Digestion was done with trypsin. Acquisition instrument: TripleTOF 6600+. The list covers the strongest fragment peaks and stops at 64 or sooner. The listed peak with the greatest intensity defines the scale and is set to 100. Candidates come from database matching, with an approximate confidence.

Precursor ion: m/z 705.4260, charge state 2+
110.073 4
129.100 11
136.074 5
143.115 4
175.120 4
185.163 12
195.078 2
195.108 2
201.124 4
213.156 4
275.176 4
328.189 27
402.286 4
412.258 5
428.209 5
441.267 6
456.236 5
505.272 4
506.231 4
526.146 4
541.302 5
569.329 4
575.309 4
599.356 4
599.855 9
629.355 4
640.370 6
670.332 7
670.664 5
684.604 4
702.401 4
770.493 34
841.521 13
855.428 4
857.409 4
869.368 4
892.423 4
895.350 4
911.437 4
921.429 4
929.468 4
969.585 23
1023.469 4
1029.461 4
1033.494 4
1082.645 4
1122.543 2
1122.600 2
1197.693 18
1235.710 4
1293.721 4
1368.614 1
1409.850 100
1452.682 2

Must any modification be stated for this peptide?
No, none.

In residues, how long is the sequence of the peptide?
Its length is 13 residues.

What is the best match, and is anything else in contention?
VIDLQAPASIVKR, secure

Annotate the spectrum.
175.120 y_1, 185.163 a_2, 213.156 b_2, 328.189 b_3, 402.286 y_3, 412.258 y_8-H2O(2+), 441.267 b_4, 569.329 b_5, 599.356 y_11(2+), 640.370 b_6, 770.493 y_7, 841.521 y_8, 969.585 y_9, 1197.693 y_11, 1409.850 prec

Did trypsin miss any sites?
The sequence shows 1: after K12.

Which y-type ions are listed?
y1, y3, y7, y8, y9 and y11.

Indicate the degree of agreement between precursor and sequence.
By calculation the m/z is 705.4274, which means an error of -2.0 ppm.

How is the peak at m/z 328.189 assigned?
The ion b_3 gives the peak at m/z 328.189; it corresponds to the first 3 residues (VID), charge 1+.